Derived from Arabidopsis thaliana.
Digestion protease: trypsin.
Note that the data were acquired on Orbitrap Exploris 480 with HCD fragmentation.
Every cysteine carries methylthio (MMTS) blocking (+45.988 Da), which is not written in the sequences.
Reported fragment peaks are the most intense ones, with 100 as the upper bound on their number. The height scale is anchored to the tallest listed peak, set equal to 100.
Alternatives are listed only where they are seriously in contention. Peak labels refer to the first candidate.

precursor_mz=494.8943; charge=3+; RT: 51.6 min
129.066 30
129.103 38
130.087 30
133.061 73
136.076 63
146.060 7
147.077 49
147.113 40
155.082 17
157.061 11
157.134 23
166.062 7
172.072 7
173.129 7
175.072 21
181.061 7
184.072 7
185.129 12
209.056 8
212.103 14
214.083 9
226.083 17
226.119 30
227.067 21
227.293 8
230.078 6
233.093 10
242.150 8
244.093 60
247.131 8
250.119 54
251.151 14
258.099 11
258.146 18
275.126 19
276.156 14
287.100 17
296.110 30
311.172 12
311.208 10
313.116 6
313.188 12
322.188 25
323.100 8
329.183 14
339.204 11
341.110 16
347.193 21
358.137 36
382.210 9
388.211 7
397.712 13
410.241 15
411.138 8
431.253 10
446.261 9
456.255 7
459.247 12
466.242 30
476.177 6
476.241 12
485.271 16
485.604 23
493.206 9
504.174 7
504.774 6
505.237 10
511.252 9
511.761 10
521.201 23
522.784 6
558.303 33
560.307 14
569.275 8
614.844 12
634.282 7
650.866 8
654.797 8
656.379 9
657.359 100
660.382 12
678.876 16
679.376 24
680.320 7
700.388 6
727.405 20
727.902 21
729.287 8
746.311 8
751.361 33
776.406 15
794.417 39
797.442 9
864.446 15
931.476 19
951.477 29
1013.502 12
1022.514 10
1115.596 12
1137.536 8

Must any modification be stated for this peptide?
Yes, specifically deamidation on N12.

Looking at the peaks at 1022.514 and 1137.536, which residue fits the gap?
The two peaks differ by 115.022; this matches aspartate (D), residue mass 115.027.

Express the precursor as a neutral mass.
The calculation (m/z − 1.00728) × 3 returns 1481.661 Da.

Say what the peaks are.
y1 +K = 147.11, y2 +C = 296.11, y3 +N[Deamidated] = 411.14, y5 +LR = 680.32, y6 +A = 751.36, y7 +I = 864.45, y8 +S = 951.48, y8^2 = 476.24, y9 +A = 1022.51, y9^2 = 511.76, y10 +D = 1137.54, y10^2 = 569.28, b2 +SS = 175.07, y1-H2O = 129.10, y1-NH3 = 130.09, b2-H2O = 157.06, b3-H2O = 214.08, a2 = 147.08

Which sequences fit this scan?
SSGNDASIALRN[Deamidated]CK - firm

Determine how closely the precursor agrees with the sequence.
The theoretical m/z is 494.8940, which gives an error of +0.5 ppm.